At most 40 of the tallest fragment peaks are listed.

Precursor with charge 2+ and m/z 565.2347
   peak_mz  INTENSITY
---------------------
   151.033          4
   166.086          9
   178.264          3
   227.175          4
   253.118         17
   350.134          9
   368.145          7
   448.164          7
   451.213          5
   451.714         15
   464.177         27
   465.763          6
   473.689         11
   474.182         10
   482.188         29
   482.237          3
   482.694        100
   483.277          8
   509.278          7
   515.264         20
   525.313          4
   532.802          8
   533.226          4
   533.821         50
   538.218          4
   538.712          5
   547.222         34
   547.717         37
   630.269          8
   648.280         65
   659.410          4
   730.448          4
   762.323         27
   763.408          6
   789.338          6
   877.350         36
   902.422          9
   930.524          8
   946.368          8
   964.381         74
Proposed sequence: HYM(ox)SINDSF
Chance of being right: 99%
Other possibilities: none found
Mods: oxidation on M3
Theoretical neutral mass: 1128.4546 Da
Taxon: Homo sapiens
Measured neutral mass: 1128.455 Da
Peak assignments: y1 = 166.09, y2 = 253.12, y3-H2O = 350.13, y3 = 368.15, b3 = 448.16, y4-H2O = 464.18, b8-H2O++ = 473.69, b8-NH3++ = 474.18, y4 = 482.19, b8++ = 482.69, b5-H2O = 630.27, b5 = 648.28, b6 = 762.32, b7 = 877.35, b8-H2O = 946.37, b8 = 964.38

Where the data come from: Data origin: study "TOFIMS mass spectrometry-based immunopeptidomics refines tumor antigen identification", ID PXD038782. The sample analysed here came from Homo sapiens. No protease was used to prepare these peptides. Fragmentation type: CID.